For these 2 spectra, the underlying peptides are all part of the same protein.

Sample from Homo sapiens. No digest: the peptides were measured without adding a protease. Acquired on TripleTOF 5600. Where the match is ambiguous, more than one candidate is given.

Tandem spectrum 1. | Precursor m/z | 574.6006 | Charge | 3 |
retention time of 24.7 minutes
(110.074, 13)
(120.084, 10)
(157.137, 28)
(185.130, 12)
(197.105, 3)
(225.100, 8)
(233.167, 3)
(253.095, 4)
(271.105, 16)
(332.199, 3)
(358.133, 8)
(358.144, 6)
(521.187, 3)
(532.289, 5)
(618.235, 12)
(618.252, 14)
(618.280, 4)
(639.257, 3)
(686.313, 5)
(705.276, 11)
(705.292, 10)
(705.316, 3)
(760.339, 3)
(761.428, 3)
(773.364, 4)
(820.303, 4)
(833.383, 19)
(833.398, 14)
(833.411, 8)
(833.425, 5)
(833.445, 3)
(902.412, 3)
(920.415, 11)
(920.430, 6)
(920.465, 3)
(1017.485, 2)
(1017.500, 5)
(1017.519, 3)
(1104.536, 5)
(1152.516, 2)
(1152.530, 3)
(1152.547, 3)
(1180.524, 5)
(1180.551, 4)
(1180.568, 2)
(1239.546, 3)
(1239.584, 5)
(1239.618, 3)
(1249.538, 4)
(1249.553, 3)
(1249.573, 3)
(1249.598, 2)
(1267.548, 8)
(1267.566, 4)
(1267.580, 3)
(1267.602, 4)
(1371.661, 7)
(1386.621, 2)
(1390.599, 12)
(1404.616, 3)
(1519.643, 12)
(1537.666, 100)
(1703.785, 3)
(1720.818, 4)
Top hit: AIFLRDWDSPYSHD - almost certain, 99%
Identified fragments: Imm-H = 110.074; b2 = 185.130; y2-H2O = 253.095; y2 = 271.105; b3 = 332.199; y3 = 358.133; internal-FLRD = 532.289; y5 = 618.252; y10 2+ = 639.257; y6 = 705.276; y12-H2O 2+ = 760.339; y7 = 820.303; b8 = 1017.519; b9 = 1104.536; y11 = 1390.599; y12-H2O = 1519.643; y12 = 1537.666

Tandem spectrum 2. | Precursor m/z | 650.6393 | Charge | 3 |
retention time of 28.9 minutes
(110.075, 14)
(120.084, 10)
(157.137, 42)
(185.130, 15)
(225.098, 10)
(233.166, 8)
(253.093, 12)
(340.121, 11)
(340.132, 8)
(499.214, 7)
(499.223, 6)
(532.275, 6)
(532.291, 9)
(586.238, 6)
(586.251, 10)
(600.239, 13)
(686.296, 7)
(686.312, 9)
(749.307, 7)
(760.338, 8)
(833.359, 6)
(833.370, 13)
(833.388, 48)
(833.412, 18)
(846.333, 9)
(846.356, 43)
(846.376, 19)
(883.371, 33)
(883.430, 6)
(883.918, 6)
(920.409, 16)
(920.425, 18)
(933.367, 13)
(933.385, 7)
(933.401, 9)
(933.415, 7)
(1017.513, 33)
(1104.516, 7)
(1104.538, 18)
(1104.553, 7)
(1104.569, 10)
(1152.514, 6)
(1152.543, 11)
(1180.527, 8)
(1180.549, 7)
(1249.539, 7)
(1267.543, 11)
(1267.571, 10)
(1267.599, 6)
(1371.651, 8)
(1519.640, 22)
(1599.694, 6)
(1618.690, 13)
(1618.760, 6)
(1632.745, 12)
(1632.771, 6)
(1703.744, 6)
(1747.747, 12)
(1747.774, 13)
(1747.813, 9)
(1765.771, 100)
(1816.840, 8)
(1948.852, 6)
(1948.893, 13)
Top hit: AIFLRDWDSPYSHDLD - almost certain, 99%
Identified fragments: b2 = 185.130; y4 = 499.214; y5 = 586.251; internal-PYSHD = 600.239; y6 = 749.307; y7 = 846.356; y8 = 933.401; b8 = 1017.513; b9 = 1104.553; y13 = 1618.690; y14-H2O = 1747.774; y14 = 1765.771; b15 = 1816.840

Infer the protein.
5'-3' exonuclease PLD3 (PLD3, Q8IV08).

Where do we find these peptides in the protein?
AIFLRDWDSPYSHD (462-475), AIFLRDWDSPYSHDLD (462-477).

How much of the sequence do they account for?
They account for 16 of the protein's 490 residues (3%).